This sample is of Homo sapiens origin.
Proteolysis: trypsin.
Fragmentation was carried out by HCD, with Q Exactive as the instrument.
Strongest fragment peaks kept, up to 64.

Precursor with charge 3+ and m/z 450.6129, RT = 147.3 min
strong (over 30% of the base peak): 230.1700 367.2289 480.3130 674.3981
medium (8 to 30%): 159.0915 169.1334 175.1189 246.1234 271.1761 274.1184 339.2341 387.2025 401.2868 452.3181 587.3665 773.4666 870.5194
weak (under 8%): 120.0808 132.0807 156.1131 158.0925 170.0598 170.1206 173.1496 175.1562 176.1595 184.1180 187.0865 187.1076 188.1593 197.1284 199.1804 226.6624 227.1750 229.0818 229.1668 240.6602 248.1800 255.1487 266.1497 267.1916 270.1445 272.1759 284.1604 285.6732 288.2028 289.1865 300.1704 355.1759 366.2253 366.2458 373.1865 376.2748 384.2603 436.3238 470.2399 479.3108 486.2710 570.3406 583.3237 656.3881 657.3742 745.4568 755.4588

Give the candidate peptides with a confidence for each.
(tmt)-HIPVSWLIR - 99%

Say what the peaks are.
367.2289 b_1; 480.3130 b_2; 674.3981 y_5; 230.1700 intact tag; 169.1334 internal PV-CO; 339.2341 a_1; 274.1184 internal SW; 175.1189 y_1; 773.4666 y_6; 401.2868 y_3; 159.0915 Imm-W; 452.3181 a_2; 587.3665 y_4; 870.5194 y_7; 246.1234 internal SW-CO; 387.2025 internal SWL; 271.1761 y_2-NH3; 288.2028 y_2; 384.2603 y_3-NH3; 199.1804 internal LI-CO; 284.1604 internal PVS; 197.1284 internal PV; 289.1865 b_3++; 272.1759 internal WL-CO; 240.6602 b_2++; 158.0925 y_1-NH3; 656.3881 y_5-H2O; 300.1704 internal WL; 184.1180 b_1++; 266.1497 internal PVS-H2O; 227.1750 internal LI; 355.1759 internal VSW-H2O; 755.4588 y_6-H2O; 486.2710 internal VSWL; 657.3742 y_5-NH3; 373.1865 internal VSW; 470.2399 internal PVSW; 285.6732 y_4-NH3++; 187.1076 internal VS; 745.4568 b_5-H2O; 570.3406 y_4-NH3; 583.3237 internal PVSWL

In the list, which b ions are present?
b1, b2 and b3.

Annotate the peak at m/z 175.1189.
m/z 175.1189 corresponds to y_1, i.e. the last residue (R), charge 1+.

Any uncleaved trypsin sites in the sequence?
Missed sites: 0.